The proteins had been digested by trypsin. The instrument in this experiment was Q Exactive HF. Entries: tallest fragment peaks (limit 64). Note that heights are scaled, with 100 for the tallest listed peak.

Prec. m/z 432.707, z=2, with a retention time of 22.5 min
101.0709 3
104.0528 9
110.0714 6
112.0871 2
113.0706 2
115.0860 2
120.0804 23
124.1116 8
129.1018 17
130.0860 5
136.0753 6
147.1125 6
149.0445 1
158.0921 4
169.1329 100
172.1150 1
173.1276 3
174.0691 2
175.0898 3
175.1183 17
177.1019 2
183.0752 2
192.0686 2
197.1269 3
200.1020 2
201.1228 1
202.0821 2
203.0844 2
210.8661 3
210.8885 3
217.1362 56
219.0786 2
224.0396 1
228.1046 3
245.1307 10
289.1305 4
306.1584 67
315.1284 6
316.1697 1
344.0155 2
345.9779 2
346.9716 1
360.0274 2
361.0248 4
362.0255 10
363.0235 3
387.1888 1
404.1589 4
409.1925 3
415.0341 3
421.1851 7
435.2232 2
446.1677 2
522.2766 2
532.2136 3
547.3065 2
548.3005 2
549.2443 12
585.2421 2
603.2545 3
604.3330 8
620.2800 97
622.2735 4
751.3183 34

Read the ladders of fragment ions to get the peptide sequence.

The precursor has m/z 432.707 and charge 2+, which gives a neutral mass of 863.399 Da.

Starting from water plus a proton (19.018), the y series reads from the C-terminus:
y1 175.1183: +156.1005 = R
y2 306.1584: +131.0401 = M
y3 421.1851: +115.0267 = D
y4 549.2443: +128.0592 = Q
y5 620.2800: +71.0357 = A
y6 751.3183: +131.0383 = M
Gap between the last y ion and the whole peptide (MH+): 113.09 = L/I

b series | from N-terminus | start H+ (1.007):
b2 245.1307: +244.1234 = a gap, perhaps F + P, or L/I + M
b3 316.1697: +71.0390 = A

The matched peptide is LMAQDMR, calculated mass 863.399 Da. These steps cannot tell L from I.

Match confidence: firm
Identified fragments: y5 620.2800, y2 306.1584, a2 217.1362, y6 751.3183, y1 175.1183, y4 549.2443, b2 245.1307, immonium M 104.0528, y3 421.1851, int AQD 315.1284, y2-NH3 289.1305, y1-NH3 158.0921, y3-NH3 404.1589, int MA-CO 175.0898, y5-NH3 603.2545, y4-NH3 532.2136, immonium Q 101.0709, int AQ 200.1020, int MA 203.0844, int MAQD 446.1677, immonium R-NH3 112.0871, b3 316.1697